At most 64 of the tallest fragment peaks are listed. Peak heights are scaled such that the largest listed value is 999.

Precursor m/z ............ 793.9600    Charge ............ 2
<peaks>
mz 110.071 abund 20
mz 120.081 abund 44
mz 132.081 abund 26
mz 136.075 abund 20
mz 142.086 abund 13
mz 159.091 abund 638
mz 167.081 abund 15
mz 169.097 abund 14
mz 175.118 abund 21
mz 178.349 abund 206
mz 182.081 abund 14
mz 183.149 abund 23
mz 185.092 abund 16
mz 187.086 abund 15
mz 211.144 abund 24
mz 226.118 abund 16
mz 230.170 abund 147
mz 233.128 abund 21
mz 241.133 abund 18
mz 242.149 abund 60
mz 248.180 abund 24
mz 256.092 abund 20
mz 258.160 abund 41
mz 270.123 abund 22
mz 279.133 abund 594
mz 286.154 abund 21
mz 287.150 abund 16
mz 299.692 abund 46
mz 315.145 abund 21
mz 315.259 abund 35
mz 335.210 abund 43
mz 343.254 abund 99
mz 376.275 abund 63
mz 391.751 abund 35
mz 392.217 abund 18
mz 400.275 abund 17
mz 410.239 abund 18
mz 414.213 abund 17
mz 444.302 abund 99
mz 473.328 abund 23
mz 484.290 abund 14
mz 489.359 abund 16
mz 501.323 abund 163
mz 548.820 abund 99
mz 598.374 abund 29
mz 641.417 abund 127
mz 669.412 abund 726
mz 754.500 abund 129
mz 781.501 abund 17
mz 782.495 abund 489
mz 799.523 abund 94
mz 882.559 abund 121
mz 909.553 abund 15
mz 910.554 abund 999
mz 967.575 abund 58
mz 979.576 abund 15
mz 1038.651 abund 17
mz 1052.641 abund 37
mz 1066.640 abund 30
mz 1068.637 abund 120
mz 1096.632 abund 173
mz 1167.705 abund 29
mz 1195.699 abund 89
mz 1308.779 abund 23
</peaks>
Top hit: [+229.1629]-LTGPALQWVIPY
Posterior probability: 99%
PTMs: a TMT 6/10/11-plex tag on the N-terminus
Molecular formula: C75[13C]4H120N15[15N]O18
Calculated mass: 1585.9071 Da
Mass error: -1.0 ppm
Matched intensity: 83%
Cleavages seen: 11 of 11
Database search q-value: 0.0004
Measured neutral mass: 1585.905 Da
Residues the ladder does not order: none
Fragment matches: 910.554: b7, 669.412: b5, 159.091: imm. W, 279.133: y2, 782.495: b6, 1096.632: b8, 501.323: b3, 230.170: tag ion, 754.500: a6, 641.417: a5, 882.559: a7, 1068.637: a8, 444.302: b2, 343.254: b1, 1195.699: b9, 242.149: internal LQ, 258.160: internal WV-CO, 315.259: a1, 598.374: b4, 1167.705: a9, 211.144: internal IP, 1308.779: b10, 183.149: internal IP-CO, 473.328: a3, 286.154: internal WV, 315.145: internal QW, 136.075: imm. Y, 392.217: y3, 410.239: internal PALQ, 414.213: internal QWV, 226.118: internal GPA, 287.150: internal QW-CO, 169.097: internal PA, 182.081: y1

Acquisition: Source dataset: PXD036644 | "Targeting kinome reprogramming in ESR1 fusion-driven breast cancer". Organisms in this study: Homo sapiens and Mus musculus. Experimental condition: material: patient-derived xenograft tumor; clinical group: ER-positive breast cancer; fraction: 04. The protease used was trypsin. The instrument was LTQ Orbitrap, and the fragmentation method was HCD.